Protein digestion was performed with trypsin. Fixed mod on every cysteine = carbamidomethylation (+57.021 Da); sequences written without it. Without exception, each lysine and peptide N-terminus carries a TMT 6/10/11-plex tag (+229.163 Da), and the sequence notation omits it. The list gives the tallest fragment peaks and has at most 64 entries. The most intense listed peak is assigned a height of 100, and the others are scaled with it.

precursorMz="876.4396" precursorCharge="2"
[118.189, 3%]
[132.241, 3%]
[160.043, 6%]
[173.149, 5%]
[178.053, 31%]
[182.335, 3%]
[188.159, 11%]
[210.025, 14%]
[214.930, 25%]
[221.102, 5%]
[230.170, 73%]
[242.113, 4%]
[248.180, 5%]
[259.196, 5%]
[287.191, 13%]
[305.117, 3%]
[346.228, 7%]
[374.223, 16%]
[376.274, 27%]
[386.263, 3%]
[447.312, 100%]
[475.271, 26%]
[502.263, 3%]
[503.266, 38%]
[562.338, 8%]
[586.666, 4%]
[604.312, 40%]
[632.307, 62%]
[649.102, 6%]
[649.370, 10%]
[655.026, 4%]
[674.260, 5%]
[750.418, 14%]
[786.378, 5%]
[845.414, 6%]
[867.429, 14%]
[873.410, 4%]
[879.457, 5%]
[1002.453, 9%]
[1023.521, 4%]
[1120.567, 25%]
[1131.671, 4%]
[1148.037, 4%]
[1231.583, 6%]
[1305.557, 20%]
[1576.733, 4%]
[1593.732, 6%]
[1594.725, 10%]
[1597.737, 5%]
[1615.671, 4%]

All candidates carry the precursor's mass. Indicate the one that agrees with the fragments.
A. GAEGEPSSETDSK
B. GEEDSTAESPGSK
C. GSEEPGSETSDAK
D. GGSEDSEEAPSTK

Answer: C, GSEEPGSETSDAK.

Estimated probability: 0.99
Explained peaks:
- y1, 376.274
- y2, 447.312
- y3, 562.338
- y4, 649.370
- y5, 750.418
- y6, 879.457
- y8, 1023.521
- y9, 1120.567
- b1, 287.191
- b2, 374.223
- b3, 503.266
- b4, 632.307
- b6, 786.378
- b7, 873.410
- b8, 1002.453
- b11, 1305.557
- y10-H2O, 1231.583
- a1, 259.196
- a2, 346.228
- a3, 475.271
- a4, 604.312
- a7, 845.414
- prec-H2O^2, 867.429
- int(PGS), 242.113
- intact tag, 230.170